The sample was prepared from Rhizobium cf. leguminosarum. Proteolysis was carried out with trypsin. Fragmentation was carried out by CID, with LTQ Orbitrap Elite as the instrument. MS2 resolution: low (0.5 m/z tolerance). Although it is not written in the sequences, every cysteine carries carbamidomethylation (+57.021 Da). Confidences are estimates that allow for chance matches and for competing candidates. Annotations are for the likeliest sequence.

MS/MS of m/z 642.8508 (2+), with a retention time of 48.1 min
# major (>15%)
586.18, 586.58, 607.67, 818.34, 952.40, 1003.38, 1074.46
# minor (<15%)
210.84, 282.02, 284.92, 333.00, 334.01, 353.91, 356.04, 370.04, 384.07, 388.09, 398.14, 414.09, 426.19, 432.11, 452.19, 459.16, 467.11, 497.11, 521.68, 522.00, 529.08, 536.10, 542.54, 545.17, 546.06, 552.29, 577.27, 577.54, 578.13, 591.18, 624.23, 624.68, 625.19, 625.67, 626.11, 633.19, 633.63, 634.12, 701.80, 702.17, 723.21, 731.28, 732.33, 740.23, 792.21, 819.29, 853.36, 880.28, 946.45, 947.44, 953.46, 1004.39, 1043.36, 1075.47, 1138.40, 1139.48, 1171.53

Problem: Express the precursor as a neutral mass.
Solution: Applying (m/z − 1.00728) × 2 yields 1283.687 Da.

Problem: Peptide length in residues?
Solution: 12 amino acid residues.

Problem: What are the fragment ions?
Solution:
333.00,y(2)
432.11,y(3)
545.17,y(4)
731.28,y(6)
818.34,y(7)
946.45,y(8)
1003.38,y(9)
1074.46,y(10)
1171.53,y(11)
586.18,y(11)²⁺
282.02,b(3)
467.11,b(5)
740.23,b(8)
853.36,b(9)
952.40,b(10)
1138.40,b(11)
414.09,y(3)-H2O
536.10,b(6)-H2O
723.21,b(8)-NH3
633.63,precursor-H2O²⁺
546.06,y(4) 13C
732.33,y(6) 13C
819.29,y(7) 13C
953.46,b(10) 13C
1004.39,y(9) 13C
1075.47,y(10) 13C
1139.48,b(11) 13C

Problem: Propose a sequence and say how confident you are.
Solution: LPAGQSGEIVWK
Reliability: high
Also possible: -

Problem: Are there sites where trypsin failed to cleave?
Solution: The peptide contains none.